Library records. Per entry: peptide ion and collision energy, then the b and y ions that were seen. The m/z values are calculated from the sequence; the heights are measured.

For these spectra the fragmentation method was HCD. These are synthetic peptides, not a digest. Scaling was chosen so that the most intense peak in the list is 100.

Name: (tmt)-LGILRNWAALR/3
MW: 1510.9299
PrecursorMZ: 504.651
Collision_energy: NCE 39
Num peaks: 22
175.119 96 y1
288.203 8 y2
343.254 12 b1
359.240 24 y3
391.776 29 b5²⁺
400.276 33 b2
430.277 45 y4
443.754 4 y7²⁺
448.798 14 b6²⁺
500.296 4 y8²⁺
513.360 67 b3
541.837 22 b7²⁺
556.838 2 y9²⁺
577.356 69 b8²⁺
585.349 29 y10²⁺
612.874 100 b9²⁺
616.357 29 y5
626.444 20 b4
669.416 37 b10²⁺
730.399 35 y6
1153.704 6 b8
1224.741 2 b9

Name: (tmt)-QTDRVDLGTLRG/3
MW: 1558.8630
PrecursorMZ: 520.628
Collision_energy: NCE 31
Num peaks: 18
358.229 6 b1
365.706 19 b4²⁺
366.206 3 y7²⁺
446.272 6 y4
459.276 6 b2
472.754 100 b6²⁺
493.791 56 y9²⁺
503.294 39 y5
529.296 6 b7²⁺
551.304 3 y10²⁺
557.806 11 b8²⁺
574.303 36 b3
601.828 6 y11²⁺
608.330 39 b9²⁺
616.378 92 y6
664.872 19 b10²⁺
731.405 31 y7
830.473 17 y8

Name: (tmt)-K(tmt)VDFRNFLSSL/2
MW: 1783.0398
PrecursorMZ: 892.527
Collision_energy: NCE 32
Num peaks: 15
219.134 2 y2
306.166 1 y3
552.850 9 b5²⁺
587.428 12 b1
609.872 5 b6²⁺
683.406 8 b7²⁺
686.497 4 b2
739.948 12 b8²⁺
783.464 10 b9²⁺
801.523 100 b3
826.980 11 b10²⁺
948.592 1 b4
983.531 86 y8
1098.558 3 y9
1197.626 4 y10

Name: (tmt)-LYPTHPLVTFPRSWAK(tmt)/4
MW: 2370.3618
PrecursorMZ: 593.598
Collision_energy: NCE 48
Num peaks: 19
317.200 2 y3²⁺
343.254 99 b1
376.276 40 y1
421.242 4 b5²⁺
447.313 19 y2
469.768 2 b6²⁺
487.293 11 y6²⁺
506.318 100 b2
560.827 5 y7²⁺
603.370 8 b3
611.351 13 y8²⁺
633.392 7 y3
660.885 14 y9²⁺
704.418 28 b4
717.427 10 y10²⁺
720.424 12 y4
765.953 9 y11²⁺
841.477 3 b5
973.578 2 y6

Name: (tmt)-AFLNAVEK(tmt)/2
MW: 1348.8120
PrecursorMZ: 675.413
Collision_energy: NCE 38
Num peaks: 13
301.207 18 b1
376.276 12 y1
448.276 15 b2
505.318 10 y2
561.360 7 b3
604.387 6 y3
675.403 100 b4
746.440 9 b5
789.467 7 y5
845.508 5 b6
902.551 4 y6
974.551 3 b7
1049.619 4 y7

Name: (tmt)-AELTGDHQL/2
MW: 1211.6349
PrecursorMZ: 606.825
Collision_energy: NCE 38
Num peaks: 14
132.102 4 y1
260.160 7 y2
301.207 10 b1
397.219 8 y3
430.250 25 b2
477.248 38 b7²⁺
541.277 22 b8²⁺
543.334 19 b3
569.268 1 y5
644.382 10 b4
670.315 1 y6
701.403 9 b5
816.430 100 b6
953.489 9 b7

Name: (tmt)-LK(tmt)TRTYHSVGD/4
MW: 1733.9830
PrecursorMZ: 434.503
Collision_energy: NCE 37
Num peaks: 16
134.045 34 y1
191.066 21 y2
319.892 2 b4³⁺
343.254 1 b1
350.760 1 b2²⁺
353.574 4 b5³⁺
407.929 16 b6³⁺
453.615 100 b7³⁺
479.334 1 b4²⁺
482.626 49 b8³⁺
515.649 3 b9³⁺
529.858 2 b5²⁺
534.656 6 b10³⁺
611.390 10 b6²⁺
679.919 6 b7²⁺
723.435 3 b8²⁺

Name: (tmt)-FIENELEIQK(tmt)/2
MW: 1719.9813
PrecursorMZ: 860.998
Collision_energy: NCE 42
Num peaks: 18
376.276 34 y1
377.239 100 b1
490.323 36 b2
504.334 30 y2
617.418 21 y3
619.365 38 b3
733.408 30 b4
746.461 12 y4
859.545 8 y5
862.451 51 b5
975.535 21 b6
988.588 4 y6
1102.631 3 y7
1104.578 27 b7
1217.661 4 b8
1231.673 3 y8
1344.757 1 y9
1345.720 1 b9

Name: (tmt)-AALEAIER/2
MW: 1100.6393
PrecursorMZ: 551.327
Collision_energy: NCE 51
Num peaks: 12
175.119 100 y1
301.207 64 b1
304.162 10 y2
372.244 93 b2
417.246 4 y3
485.328 69 b3
488.283 15 y4
614.371 86 b4
617.325 3 y5
685.408 15 b5
730.409 1 y6
801.446 2 y7

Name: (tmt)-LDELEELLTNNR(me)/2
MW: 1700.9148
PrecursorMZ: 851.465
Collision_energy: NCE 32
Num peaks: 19
189.135 57 y1
303.178 18 y2
343.254 82 b1
417.220 11 y3
458.281 100 b2
518.268 20 y4
587.324 61 b3
700.408 38 b4
744.436 44 y6
829.450 83 b5
873.479 38 y7
958.493 83 b6
1002.521 31 y8
1071.577 65 b7
1115.605 43 y9
1184.661 50 b8
1244.648 53 y10
1359.675 44 y11
1513.795 18 b11

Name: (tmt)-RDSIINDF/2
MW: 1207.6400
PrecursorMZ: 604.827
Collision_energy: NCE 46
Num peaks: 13
166.086 63 y1
281.113 22 y2
351.211 31 b4²⁺
386.271 33 b1
407.753 24 b5²⁺
464.774 26 b6²⁺
501.298 37 b2
522.288 14 b7²⁺
588.330 100 b3
701.414 80 b4
814.498 14 b5
928.541 10 b6
1043.568 4 b7

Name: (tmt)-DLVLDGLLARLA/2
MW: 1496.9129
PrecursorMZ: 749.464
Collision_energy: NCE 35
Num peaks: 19
203.139 3 y2
345.197 45 b1
359.240 4 y3
458.281 31 b2
543.361 3 y5
557.350 38 b3
648.398 14 b10²⁺
656.445 3 y6
670.434 19 b4
704.940 3 b11²⁺
713.467 100 y7
785.461 50 b5
828.494 26 y8
842.482 16 b6
941.578 15 y9
955.566 15 b7
1040.646 6 y10
1068.650 4 b8
1153.730 11 y11